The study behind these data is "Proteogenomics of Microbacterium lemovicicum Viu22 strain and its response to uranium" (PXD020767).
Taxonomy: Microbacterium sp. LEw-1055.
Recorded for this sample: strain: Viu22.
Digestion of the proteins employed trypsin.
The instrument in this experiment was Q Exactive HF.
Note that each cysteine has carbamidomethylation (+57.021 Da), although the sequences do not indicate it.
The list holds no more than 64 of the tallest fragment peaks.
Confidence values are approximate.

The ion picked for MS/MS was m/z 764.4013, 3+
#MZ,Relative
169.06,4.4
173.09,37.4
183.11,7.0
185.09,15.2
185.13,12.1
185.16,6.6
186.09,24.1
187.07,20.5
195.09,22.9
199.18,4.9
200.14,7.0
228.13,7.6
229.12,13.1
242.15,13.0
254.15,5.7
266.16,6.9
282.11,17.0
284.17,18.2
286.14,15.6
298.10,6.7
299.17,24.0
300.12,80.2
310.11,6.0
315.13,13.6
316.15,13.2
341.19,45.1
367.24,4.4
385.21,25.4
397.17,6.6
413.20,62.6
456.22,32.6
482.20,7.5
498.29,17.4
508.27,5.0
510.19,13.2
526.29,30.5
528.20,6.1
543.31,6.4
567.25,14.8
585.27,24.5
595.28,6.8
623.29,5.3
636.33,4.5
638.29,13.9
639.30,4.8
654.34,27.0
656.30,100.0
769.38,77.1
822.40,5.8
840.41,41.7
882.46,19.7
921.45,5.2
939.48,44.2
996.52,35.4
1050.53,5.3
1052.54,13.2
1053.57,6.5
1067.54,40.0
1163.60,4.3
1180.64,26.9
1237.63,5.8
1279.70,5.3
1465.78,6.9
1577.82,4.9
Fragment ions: y2 +HK at 284.17; y3 +G at 341.19; y4 +D at 456.22; y5 +E at 585.27; y6 +A at 656.30; y7 +I at 769.38; y8 +L at 882.46; y9 +N at 996.52; y10 +A at 1067.54; y11 +L at 1180.64; y12 +V at 1279.70; y14 +GE at 1465.78; b2 +TA at 173.09; y2-H2O at 266.16; y5-H2O at 567.25; y6-H2O at 638.29; y10-NH3 at 1050.53; y11-NH3 at 1163.60; a3 at 242.15; GE-H2O internal at 169.06; PS internal at 185.09; LA internal at 185.13; QG internal at 186.09; GE internal at 187.07; GH internal at 195.09; NL-CO internal at 200.14; NL internal at 228.13; DL internal at 229.12; PSD-H2O internal at 282.11; GEV internal at 286.14; LQG internal at 299.17; PSD internal at 300.12; DGH internal at 310.11; QGE internal at 315.13; SDL internal at 316.15; PSDL internal at 413.20; PSDLL internal at 526.29; PSDLLQ internal at 654.34
Putative peptide: TAPSDLLQGEVLANLIAEDGHK, 0.99
Calculated monoisotopic mass: 2290.1805 Da
Intensity explained: 78%